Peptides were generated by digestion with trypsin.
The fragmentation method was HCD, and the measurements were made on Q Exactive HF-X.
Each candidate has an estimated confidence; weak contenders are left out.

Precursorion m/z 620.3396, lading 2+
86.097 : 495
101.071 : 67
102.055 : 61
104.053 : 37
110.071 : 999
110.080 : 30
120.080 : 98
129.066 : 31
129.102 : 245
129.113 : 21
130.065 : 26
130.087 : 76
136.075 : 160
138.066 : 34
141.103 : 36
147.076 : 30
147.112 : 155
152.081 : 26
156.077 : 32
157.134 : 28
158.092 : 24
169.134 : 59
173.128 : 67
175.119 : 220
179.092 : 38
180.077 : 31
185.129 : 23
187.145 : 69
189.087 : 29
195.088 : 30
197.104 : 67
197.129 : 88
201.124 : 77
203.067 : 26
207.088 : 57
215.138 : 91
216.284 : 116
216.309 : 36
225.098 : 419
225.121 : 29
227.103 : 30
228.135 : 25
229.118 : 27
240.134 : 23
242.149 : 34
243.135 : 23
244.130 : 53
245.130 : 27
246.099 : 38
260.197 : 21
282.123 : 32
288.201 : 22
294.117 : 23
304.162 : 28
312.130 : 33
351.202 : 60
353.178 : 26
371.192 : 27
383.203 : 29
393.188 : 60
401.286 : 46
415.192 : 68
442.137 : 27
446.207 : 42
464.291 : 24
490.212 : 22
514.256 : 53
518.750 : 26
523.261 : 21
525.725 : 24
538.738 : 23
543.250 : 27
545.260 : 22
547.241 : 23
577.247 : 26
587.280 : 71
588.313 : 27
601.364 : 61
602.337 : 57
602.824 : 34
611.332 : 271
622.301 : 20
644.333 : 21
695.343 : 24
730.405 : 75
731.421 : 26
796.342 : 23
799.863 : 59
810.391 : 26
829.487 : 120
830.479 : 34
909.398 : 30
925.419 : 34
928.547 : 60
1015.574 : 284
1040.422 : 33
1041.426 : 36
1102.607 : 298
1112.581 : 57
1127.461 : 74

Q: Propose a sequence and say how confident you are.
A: HSSVVEAEILR
Posterior probability: 99%

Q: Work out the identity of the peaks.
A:
imm. L/I 86.10
imm. E 102.06
imm. H 110.07
imm. R 129.11
y1-NH3+ 158.09
y1+ 175.12
a2+ 197.10
internal VE-CO 201.12
b2-H2O+ 207.09
internal EI-CO 215.14
b2+ 225.10
internal EI-H2O 225.12
internal VE 229.12
internal EI 243.14
y2+ 288.20
b3-H2O+ 294.12
b3+ 312.13
b4-H2O+ 393.19
y3+ 401.29
y5+ 601.36
p-H2O++ 611.33
y6+ 730.41
y8+ 928.55
y9+ 1015.57
y10+ 1102.61

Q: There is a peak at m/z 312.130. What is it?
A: For m/z 312.130, the assignment is b3+: the first 3 residues (HSS), charge 1+.

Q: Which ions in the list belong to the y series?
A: y1, y2, y3, y5, y6, y8, y9 and y10.

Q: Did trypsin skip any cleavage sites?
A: No missed sites.